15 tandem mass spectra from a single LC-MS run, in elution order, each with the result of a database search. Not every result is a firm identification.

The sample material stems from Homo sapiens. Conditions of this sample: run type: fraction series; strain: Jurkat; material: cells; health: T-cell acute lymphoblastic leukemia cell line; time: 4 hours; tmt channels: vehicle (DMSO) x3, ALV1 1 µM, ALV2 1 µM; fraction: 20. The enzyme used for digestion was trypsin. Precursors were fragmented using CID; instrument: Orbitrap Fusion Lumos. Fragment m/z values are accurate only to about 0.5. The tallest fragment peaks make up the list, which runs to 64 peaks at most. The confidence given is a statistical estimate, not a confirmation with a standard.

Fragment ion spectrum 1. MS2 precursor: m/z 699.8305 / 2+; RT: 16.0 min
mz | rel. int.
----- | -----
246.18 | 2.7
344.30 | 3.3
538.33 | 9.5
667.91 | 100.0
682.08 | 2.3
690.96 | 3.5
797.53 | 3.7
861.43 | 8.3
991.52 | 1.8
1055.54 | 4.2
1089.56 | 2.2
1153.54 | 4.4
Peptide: (+229.16)-NPSM(+15.99)ADYEAR
Probability: 0.90
Formula: C55[13C]4H92N15[15N]O21S
Backbone bonds with an ion: 3 of 9
Protein's organism: Homo sapiens
Neutral mass: 1397.646 Da
Identified fragments:
ion	m/z
y2	246.18
b1	344.30
y4	538.33
p-H2O 2+	690.96
b6	861.43
y9	1055.54
b8	1153.54

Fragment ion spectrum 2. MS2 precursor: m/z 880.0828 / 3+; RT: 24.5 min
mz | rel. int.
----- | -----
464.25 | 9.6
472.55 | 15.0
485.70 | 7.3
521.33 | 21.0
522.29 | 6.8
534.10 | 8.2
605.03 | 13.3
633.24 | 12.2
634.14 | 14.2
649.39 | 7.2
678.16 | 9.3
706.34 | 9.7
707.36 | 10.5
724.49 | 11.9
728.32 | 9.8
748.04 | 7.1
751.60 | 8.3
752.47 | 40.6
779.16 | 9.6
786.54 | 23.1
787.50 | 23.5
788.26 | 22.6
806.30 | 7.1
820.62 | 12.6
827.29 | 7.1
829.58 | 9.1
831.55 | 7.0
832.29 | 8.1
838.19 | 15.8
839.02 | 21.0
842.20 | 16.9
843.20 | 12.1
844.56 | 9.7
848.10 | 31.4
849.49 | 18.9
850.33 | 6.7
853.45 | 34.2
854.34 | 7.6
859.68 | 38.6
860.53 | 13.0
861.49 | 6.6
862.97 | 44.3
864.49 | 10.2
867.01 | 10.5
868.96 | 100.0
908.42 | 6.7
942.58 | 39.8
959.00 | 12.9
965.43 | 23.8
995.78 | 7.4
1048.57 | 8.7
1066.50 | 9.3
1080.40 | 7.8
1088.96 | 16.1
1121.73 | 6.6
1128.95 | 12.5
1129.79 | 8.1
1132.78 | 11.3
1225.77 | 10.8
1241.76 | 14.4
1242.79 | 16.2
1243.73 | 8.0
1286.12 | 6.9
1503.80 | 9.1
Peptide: (+229.16)-QNEGQGVGEINM(+15.99)ATSGNGQGSTTR
Probability: 0.90
Formula: C100[13C]4H173N34[15N]O43S
Backbone bonds with an ion: 9 of 23
Protein's organism: Homo sapiens
Neutral mass: 2637.227 Da
Identified fragments:
ion	m/z
y4	464.25
y5	521.33
y5 iso1	522.29
y6	649.39
y7	706.34
b5	786.54
b13 2+	787.50
y16 2+ or y8	820.62
b14 2+	838.19
b7	942.58
b18 2+	995.78
y11-NH3	1048.57
b10	1241.76

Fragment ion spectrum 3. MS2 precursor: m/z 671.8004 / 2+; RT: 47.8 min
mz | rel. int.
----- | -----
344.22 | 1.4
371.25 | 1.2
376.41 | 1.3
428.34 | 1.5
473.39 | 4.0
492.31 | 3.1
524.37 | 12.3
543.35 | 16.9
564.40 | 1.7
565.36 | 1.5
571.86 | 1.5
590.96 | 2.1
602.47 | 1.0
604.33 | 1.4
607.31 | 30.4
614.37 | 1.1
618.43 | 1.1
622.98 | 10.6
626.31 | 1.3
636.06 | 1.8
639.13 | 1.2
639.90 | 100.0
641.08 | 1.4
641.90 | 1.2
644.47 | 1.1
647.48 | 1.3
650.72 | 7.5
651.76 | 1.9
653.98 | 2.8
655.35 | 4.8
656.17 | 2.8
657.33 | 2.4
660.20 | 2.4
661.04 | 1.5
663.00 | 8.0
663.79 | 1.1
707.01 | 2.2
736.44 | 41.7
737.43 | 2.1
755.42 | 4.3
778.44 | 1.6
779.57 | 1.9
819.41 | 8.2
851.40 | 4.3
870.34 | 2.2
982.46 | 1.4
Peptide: (+229.16)-M(+15.99)DDPDYWR
Probability: 0.99
Formula: C56[13C]4H84N13[15N]O19S
Backbone bonds with an ion: 3 of 7
Protein's organism: Homo sapiens
Neutral mass: 1341.586 Da
Identified fragments:
ion	m/z
b2	492.31
y3	524.37
b3	607.31
p-H2O 2+	663.00
y5	736.44
y5 iso1	737.43
b5	819.41
y6	851.40

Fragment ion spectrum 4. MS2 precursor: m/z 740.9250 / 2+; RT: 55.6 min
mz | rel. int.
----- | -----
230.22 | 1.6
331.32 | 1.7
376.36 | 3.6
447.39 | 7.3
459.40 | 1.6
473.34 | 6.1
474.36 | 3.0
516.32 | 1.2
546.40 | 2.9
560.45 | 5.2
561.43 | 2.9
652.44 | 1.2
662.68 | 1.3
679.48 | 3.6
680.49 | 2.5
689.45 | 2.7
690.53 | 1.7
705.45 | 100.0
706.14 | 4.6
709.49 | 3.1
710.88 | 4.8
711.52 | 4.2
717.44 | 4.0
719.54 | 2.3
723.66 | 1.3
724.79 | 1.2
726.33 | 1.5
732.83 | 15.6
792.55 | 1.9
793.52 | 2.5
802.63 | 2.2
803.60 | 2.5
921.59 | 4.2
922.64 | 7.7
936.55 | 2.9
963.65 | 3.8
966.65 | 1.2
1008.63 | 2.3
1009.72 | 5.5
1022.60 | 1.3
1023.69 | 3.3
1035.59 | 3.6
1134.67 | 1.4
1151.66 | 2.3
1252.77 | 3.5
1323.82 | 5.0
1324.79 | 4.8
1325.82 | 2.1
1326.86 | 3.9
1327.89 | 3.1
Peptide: (+229.16)-TQGYLESPK(+229.16)
Probability: 0.99
Formula: C61[13C]8H111N13[15N]2O20
Backbone bonds with an ion: 7 of 8
Protein's organism: Homo sapiens
Neutral mass: 1479.835 Da
Identified fragments:
ion	m/z
b1	331.32
y1	376.36
b2	459.40
y2	473.34
y3	560.45
b4	679.48
y4	689.45
p-NH3 2+	732.83
b5	792.55
y5	802.63
b6	921.59
b7	1008.63

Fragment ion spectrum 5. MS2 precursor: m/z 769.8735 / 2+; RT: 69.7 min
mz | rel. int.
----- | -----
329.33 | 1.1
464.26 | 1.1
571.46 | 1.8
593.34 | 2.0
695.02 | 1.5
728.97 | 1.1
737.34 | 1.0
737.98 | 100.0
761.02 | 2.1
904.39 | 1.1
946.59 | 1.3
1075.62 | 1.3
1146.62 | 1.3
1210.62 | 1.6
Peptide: (+229.16)-VLEM(+15.99)VEEC(+57.02)ER
Probability: 0.90
Formula: C60[13C]4H108N15[15N]O23S2
Backbone bonds with an ion: 4 of 9
Protein's organism: Homo sapiens
Neutral mass: 1537.732 Da
Identified fragments:
ion	m/z
b1	329.33
y3	464.26
b3	571.46
y4	593.34
p-H2O 2+	761.02
b6	946.59
b7	1075.62

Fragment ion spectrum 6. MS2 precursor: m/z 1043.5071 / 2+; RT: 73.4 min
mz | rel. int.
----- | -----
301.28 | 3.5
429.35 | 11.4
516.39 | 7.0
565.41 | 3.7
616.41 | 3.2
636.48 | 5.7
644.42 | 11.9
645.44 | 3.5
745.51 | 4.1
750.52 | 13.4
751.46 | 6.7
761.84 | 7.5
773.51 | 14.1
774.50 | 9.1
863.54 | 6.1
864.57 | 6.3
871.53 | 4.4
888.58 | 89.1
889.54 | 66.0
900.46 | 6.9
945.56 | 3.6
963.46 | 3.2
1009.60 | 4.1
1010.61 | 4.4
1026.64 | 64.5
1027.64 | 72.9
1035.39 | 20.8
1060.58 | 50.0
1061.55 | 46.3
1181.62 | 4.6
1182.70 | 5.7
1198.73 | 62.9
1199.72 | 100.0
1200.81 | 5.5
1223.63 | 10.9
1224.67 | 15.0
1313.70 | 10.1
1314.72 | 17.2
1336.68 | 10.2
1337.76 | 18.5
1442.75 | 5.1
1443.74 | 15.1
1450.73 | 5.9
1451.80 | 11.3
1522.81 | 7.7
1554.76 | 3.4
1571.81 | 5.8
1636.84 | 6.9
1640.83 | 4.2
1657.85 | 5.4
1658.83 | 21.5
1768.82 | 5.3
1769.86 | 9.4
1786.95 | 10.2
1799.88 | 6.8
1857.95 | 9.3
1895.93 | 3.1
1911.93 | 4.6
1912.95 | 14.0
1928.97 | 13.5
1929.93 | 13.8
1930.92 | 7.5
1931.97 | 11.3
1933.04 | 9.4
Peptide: (+229.16)-AQSQEDGDYINANYIR
Probability: 0.99
Formula: C86[13C]4H137N24[15N]O32
Backbone bonds with an ion: 13 of 15
Protein's organism: Homo sapiens
Neutral mass: 2085.000 Da
Identified fragments:
ion	m/z
b1	301.28
b2	429.35
b3	516.39
y4	565.41
a4	616.41
y5	636.48
b4	644.42
b4 iso1	645.44
a5	745.51
y6	750.52
y6 iso1	751.46
b5	773.51
b5 iso1	774.50
y7	863.54
b6-NH3	871.53
b6	888.58
b7	945.56
y8-NH3	1009.60
y8	1026.64
p-NH3 2+	1035.39
b8	1060.58
y10-NH3	1181.62
y10	1198.73
b9	1223.63
y11	1313.70
b10	1336.68
y12	1442.75
b11	1450.73
y14-NH3	1640.83
y14	1657.85
y15-NH3	1768.82
b15	1911.93

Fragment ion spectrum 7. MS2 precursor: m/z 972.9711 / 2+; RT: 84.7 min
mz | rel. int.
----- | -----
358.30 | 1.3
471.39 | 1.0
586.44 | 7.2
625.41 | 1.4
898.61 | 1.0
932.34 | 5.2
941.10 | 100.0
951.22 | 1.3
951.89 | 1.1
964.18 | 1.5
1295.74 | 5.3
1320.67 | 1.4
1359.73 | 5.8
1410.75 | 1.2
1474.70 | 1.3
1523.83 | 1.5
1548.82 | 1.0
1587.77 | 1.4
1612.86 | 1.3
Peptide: (+229.16)-QLDM(+15.99)QSSWVYETGR
Probability: 0.90
Formula: C81[13C]4H130N21[15N]O28S
Backbone bonds with an ion: 5 of 13
Protein's organism: Homo sapiens
Neutral mass: 1943.928 Da
Identified fragments:
ion	m/z
b1	358.30
b2	471.39
b3	586.44
y5	625.41
b9	1320.67
y11	1359.73
b11	1612.86

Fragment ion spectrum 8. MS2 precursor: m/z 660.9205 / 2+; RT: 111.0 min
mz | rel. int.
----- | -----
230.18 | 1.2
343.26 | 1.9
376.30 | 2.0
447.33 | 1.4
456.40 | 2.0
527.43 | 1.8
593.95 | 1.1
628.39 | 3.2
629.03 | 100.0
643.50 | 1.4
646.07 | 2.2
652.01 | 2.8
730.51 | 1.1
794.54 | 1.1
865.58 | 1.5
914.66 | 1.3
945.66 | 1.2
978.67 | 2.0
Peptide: (+229.16)-LLASM(+15.99)LAK(+229.16)
Probability: 0.90
Formula: C54[13C]8H111N11[15N]2O15S
Backbone bonds with an ion: 4 of 7
Protein's organism: Homo sapiens
Neutral mass: 1319.826 Da
Identified fragments:
ion	m/z
y1	376.30
y2	447.33
b2	456.40
b3	527.43
p-H2O 2+	652.01
b7	945.66

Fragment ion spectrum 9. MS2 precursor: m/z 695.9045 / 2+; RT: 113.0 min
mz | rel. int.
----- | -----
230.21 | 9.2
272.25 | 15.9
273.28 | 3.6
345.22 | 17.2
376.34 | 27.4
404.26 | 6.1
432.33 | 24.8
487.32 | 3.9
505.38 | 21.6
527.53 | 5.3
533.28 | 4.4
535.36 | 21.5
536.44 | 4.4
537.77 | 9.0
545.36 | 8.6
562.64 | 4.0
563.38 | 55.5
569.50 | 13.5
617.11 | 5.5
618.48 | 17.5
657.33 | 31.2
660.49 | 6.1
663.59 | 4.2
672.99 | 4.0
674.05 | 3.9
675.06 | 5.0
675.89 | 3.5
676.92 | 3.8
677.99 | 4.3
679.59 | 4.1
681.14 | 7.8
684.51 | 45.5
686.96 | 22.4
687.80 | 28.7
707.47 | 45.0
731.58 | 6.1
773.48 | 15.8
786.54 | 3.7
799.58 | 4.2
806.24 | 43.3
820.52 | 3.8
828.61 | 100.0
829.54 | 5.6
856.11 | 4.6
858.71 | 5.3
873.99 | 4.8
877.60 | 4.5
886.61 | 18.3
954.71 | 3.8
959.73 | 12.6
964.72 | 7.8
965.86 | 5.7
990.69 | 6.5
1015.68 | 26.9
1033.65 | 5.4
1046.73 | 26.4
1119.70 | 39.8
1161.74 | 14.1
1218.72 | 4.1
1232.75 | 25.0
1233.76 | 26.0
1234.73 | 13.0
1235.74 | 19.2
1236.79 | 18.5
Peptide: (+229.16)-DSMPLLEK(+229.16)
Probability: 0.99
Formula: C56[13C]8H109N11[15N]2O18S
Backbone bonds with an ion: 7 of 7
Protein's organism: Homo sapiens
Neutral mass: 1389.794 Da
Identified fragments:
ion	m/z
b1	345.22
y1	376.34
a2	404.26
b2	432.33
y2-H2O	487.32
y2	505.38
a3	535.36
b3-H2O	545.36
b3	563.38
y3	618.48
b4	660.49
p-H2O 2+	686.96
p-NH3 2+	687.80
y4	731.58
b5	773.48
y5	828.61
y5 iso1	829.54
b6	886.61
y6	959.73
b7	1015.68
y7	1046.73

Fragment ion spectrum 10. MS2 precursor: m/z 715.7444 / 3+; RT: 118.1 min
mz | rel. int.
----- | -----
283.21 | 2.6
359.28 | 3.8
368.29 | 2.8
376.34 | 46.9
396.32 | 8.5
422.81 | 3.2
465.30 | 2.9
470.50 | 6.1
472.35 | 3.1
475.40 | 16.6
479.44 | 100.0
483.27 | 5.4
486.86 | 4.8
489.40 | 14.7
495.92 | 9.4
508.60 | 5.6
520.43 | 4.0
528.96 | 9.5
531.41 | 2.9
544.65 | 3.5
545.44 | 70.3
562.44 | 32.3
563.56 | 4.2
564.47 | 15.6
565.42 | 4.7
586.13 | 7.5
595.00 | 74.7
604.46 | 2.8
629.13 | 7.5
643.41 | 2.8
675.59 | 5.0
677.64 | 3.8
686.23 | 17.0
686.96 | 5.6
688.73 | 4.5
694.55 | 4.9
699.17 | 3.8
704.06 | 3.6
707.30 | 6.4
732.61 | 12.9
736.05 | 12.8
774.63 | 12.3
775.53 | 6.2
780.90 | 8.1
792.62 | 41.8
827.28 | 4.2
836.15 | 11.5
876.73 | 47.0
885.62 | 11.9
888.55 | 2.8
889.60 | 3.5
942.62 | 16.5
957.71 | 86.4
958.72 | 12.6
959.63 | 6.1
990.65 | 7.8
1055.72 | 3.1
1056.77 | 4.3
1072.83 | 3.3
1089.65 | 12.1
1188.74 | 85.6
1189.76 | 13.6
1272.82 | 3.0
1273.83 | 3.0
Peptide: (+229.16)-IEESSSQVVPQGISVK(+229.16)
Probability: 0.99
Formula: C88[13C]8H163N21[15N]2O31
Backbone bonds with an ion: 11 of 15
Protein's organism: Homo sapiens
Neutral mass: 2144.211 Da
Identified fragments:
ion	m/z
y1-NH3	359.28
y1	376.34
b2	472.35
y2	475.40
y7 2+	479.44
b7 2+	495.92
y8 2+	528.96
b8 2+	545.44
y3	562.44
y3 iso1	563.56
b9 2+	595.00
b10 2+	643.41
y4	675.59
y11 2+	686.23
y5	732.61
b12 2+	736.05
b13 2+	792.62
b14 2+	836.15
b15-H2O 2+	876.73
b15 2+	885.62
y7	957.71
y7 iso1	958.72
b7	990.65
y8	1056.77
b8	1089.65
b9	1188.74
b9 iso1	1189.76

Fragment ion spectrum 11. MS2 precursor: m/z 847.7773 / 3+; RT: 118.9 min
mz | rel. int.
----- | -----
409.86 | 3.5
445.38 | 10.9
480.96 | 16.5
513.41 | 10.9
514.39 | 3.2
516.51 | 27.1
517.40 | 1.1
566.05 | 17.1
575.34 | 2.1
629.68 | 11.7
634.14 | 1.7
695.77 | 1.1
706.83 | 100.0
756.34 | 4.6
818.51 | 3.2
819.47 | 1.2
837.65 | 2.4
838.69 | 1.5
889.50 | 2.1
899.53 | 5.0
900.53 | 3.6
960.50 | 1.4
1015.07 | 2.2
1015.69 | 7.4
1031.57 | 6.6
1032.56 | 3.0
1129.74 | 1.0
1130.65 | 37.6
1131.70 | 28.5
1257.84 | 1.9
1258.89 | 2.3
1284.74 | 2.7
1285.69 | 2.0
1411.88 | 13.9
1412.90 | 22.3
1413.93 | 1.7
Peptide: (+229.16)-SADGEEAAAVPGPPPEPQVPQLR
Probability: 0.90
Formula: C108[13C]4H178N29[15N]O37
Backbone bonds with an ion: 8 of 22
Protein's organism: Homo sapiens
Neutral mass: 2540.310 Da
Identified fragments:
ion	m/z
b6 2+	409.86
b7 2+	445.38
b8 2+	480.96
y4	513.41
y4 iso1	514.39
b9 2+	516.51
b10 2+	566.05
y11 2+	629.68
y13 2+	706.83
y14 2+	756.34
b6	818.51
b6 iso1	819.47
y7	837.65
y7 iso1	838.69
b7	889.50
b8	960.50
b19 2+	1015.07
b9	1031.57
b9 iso1	1032.56
b10	1130.65
b10 iso1	1131.70
y11	1257.84
b12	1284.74
b12 iso1	1285.69
y13	1411.88

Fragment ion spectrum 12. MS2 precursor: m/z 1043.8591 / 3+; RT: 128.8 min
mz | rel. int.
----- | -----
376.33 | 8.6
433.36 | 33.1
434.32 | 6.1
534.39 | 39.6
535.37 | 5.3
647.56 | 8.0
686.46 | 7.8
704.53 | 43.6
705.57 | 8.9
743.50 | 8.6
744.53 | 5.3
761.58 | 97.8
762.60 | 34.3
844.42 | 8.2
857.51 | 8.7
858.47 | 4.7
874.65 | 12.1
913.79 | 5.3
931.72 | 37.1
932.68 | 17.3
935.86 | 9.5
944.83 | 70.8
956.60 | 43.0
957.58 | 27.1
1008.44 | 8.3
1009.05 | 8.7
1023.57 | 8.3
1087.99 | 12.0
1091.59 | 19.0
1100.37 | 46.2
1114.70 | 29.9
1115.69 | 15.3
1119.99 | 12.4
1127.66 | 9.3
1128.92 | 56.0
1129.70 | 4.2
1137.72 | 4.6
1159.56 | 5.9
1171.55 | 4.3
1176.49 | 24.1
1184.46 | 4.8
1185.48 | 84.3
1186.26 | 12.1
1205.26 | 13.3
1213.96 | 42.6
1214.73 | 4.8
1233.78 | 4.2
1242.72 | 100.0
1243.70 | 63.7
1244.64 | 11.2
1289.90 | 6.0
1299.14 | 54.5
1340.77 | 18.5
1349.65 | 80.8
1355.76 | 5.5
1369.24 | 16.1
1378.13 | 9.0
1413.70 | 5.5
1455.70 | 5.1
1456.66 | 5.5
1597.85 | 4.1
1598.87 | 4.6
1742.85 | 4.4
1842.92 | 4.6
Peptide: (+229.16)-QGPSSGNVSAQPEEDEEDLGIGGLTGK(+229.16)
Probability: 0.99
Formula: C125[13C]8H215N33[15N]2O51
Backbone bonds with an ion: 15 of 26
Protein's organism: Homo sapiens
Neutral mass: 3128.555 Da
Identified fragments:
ion	m/z
y1	376.33
y2	433.36
y2 iso1	434.32
y3	534.39
y3 iso1	535.37
y4	647.56
b5	686.46
y5	704.53
y5 iso1	705.57
b6	743.50
y6	761.58
y6 iso1	762.60
b7	857.51
b7 iso1	858.47
y7	874.65
y8-H2O	913.79
y8	931.72
y8 iso1	932.68
y16 2+	944.83
b8	956.60
b8 iso1	957.58
y17 2+	1008.44
y19 2+	1087.99
b19 2+	1100.37
b10	1114.70
b10 iso1	1115.69
b20 2+	1128.92
b21 2+	1185.48
b22 2+	1213.96
b11	1242.72
b11 iso1	1243.70
b24-H2O 2+	1289.90
b14	1597.85
b14 iso1	1598.87

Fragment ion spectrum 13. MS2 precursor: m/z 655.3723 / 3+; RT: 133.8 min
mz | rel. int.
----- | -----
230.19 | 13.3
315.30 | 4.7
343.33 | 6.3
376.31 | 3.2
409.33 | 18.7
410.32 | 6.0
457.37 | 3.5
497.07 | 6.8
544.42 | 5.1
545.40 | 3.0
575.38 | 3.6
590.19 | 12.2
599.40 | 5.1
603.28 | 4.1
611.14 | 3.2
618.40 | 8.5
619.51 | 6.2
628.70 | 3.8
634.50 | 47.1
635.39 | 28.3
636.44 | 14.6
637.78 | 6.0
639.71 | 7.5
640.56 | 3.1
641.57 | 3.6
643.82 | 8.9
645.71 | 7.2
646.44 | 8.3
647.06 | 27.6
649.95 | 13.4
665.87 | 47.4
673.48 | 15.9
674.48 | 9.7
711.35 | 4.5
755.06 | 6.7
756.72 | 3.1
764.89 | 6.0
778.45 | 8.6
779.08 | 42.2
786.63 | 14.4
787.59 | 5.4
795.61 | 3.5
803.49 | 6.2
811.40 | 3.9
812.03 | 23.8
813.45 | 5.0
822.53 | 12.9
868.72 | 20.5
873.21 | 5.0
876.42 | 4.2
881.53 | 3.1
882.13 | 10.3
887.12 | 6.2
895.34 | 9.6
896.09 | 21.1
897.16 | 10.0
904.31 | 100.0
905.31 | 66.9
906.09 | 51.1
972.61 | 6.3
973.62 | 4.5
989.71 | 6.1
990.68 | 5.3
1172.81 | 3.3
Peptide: (+229.16)-LNSELWK(+229.16)PESFR
Probability: 0.99
Formula: C85[13C]8H144N20[15N]2O24
Backbone bonds with an ion: 9 of 11
Protein's organism: Homo sapiens
Neutral mass: 1963.095 Da
Identified fragments:
ion	m/z
a1	315.30
b1	343.33
y3	409.33
y3 iso1	410.32
b2	457.37
y6 2+	497.07
b3	544.42
y7 2+	590.19
y5-NH3	618.40
y8 2+	646.44
b7 2+	665.87
b4	673.48
b9 2+	778.45
b5	786.63
b5 iso1	787.59
b11 2+	895.34
b6	972.61
b6 iso1	973.62

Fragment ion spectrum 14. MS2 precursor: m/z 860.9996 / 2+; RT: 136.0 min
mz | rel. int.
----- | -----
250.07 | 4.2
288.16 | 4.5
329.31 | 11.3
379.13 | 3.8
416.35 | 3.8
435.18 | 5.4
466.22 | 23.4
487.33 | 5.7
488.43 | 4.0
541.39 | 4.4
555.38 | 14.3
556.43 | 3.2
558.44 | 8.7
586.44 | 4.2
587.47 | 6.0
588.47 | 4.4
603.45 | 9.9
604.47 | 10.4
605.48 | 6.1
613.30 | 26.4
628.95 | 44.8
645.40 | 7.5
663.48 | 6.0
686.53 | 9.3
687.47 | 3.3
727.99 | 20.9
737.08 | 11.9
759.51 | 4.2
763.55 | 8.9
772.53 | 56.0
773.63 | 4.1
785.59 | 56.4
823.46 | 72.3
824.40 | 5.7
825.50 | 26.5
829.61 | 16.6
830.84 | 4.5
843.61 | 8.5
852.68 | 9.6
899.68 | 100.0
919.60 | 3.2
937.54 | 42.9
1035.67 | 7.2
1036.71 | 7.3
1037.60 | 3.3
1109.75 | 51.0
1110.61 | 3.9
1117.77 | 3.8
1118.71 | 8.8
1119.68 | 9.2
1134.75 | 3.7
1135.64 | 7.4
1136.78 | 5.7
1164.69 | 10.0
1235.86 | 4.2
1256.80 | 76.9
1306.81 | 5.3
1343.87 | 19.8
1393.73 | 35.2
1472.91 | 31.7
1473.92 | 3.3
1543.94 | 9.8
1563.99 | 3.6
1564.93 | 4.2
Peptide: (+229.16)-QEDAVFEAILK(+229.16)
Probability: 0.40
Runners-up: (+229.16)-K(+229.16)RNTC(+57.02)DLLSR (0.20); another sequence or form (0.40)
Neutral mass: 1719.985 Da
Identified fragments (top candidate):
ion	m/z
y6-H2O 2+	466.22
b2	487.33
a4	645.40
b5	772.53
b5 iso1	773.63
b6	919.60
y8 or b8	1119.68

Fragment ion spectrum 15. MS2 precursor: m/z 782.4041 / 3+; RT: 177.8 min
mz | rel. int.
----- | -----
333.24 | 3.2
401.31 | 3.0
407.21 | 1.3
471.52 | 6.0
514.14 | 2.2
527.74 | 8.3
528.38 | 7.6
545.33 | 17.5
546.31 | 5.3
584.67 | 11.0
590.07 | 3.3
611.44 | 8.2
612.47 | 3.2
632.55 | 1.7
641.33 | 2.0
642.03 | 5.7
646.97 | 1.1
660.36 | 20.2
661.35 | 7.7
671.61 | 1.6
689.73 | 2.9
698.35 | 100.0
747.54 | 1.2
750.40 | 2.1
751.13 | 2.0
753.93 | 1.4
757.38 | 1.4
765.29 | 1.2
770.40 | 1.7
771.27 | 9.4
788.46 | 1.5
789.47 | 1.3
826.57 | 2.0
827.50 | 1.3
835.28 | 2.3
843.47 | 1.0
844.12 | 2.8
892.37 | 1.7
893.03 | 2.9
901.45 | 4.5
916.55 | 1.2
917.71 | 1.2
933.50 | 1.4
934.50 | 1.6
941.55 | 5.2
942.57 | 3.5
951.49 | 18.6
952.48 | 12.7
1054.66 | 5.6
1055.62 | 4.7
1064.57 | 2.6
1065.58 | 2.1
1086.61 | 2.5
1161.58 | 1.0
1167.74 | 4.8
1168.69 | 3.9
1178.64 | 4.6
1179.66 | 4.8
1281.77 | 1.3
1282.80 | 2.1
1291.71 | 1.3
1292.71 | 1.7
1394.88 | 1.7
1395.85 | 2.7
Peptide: (+229.16)-GNPLSQDILNLYQDPDGTR
Probability: 0.99
Formula: C98[13C]4H162N27[15N]O35
Backbone bonds with an ion: 10 of 18
Protein's organism: Homo sapiens
Neutral mass: 2344.190 Da
Identified fragments:
ion	m/z
y3	333.24
b2	401.31
b8 2+	527.74
y5	545.33
y5 iso1	546.31
b9 2+	584.67
y10 2+	590.07
b4	611.44
b4 iso1	612.47
y6	660.36
y6 iso1	661.35
b11 2+ or b5	698.35
b7	941.55
b7 iso1	942.57
y8	951.49
y8 iso1	952.48
b8	1054.66
b8 iso1	1055.62
y9	1064.57
y9 iso1	1065.58
b9	1167.74
b9 iso1	1168.69
y10	1178.64
b10	1281.77
y11	1291.71
b11	1394.88